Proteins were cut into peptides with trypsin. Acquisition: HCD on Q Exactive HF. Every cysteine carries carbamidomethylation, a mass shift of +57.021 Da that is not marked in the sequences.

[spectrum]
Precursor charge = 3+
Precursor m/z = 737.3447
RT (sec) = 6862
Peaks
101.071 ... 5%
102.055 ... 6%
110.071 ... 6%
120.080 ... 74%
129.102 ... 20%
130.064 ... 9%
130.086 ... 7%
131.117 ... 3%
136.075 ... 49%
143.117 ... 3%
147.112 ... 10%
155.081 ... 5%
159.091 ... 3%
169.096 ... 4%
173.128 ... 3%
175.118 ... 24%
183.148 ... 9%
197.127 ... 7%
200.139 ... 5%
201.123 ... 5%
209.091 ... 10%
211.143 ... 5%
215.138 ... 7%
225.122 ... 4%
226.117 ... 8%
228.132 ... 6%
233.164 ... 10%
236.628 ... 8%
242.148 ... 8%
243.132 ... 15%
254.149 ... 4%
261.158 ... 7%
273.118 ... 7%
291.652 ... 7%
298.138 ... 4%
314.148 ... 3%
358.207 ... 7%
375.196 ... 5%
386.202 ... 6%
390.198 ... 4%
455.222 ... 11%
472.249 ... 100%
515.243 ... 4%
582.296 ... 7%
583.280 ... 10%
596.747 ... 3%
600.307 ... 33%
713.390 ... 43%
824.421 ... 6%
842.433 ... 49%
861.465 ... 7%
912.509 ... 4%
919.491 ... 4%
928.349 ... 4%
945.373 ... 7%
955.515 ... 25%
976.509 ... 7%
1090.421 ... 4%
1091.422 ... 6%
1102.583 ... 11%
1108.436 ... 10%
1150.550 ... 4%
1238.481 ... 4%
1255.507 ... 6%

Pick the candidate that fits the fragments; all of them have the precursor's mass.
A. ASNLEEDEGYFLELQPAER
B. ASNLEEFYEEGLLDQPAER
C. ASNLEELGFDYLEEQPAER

Choose A, ASNLEEDEGYFLELQPAER.

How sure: high
Peak annotations:
y4 472.25
imm F 120.08
imm Y 136.08
y7 842.43
y6 713.39
y5 600.31
y8 955.52
y1 175.12
internal LE 243.13
y9 1102.58
y4-NH3 455.22
b10 1108.44
y5-NH3 583.28
internal FL-CO 233.16
y4 2+ 236.63
internal QP 226.12
internal LQ 242.15
b9 945.37
internal LE-CO 215.14
b3 273.12
internal FL 261.16
a4 358.21
y5-H2O 2+ 291.65
y5-H2O 582.30
imm E 102.06
b4 386.20
b11 1255.51
internal NL 228.13
y7-H2O 824.42
b10-H2O M+1 1091.42
y3 375.20
imm Q 101.07
internal NL-CO 200.14
internal LE-H2O 225.12
internal FLE 390.20
b10-H2O 1090.42
b9-NH3 928.35
internal PAE 298.14
b5 515.24
internal PA 169.10
b11-NH3 1238.48